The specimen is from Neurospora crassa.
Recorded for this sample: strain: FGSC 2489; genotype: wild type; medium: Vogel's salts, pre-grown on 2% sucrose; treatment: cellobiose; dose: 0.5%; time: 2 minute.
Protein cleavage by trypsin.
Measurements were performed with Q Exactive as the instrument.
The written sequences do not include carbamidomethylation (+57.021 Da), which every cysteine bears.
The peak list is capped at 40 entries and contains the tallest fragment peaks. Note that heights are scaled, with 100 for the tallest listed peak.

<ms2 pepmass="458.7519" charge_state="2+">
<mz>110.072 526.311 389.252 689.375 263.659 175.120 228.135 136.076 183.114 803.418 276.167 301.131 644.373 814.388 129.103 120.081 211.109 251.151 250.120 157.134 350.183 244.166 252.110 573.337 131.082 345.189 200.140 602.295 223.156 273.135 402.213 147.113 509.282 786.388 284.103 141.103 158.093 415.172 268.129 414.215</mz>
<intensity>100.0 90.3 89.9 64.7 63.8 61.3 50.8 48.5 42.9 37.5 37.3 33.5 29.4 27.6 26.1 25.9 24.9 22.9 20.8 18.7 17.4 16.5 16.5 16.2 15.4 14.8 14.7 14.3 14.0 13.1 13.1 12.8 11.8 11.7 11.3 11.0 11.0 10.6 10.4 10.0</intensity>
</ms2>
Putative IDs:
1. KGMPNLTR (good)
Modified residues: none; Chemical formula: C38H69N13O11S; Calculated monoisotopic mass: 915.4960 Da; Explained intensity: 18%; Cleavages seen: 4 of 7; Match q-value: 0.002; Species: Neurospora crassa; Stretches of unproven order: K1-P4
Fragment annotation: y1 at 175.120, y2 at 276.167, y3 at 389.252, b4 at 414.215, y1-NH3 at 158.093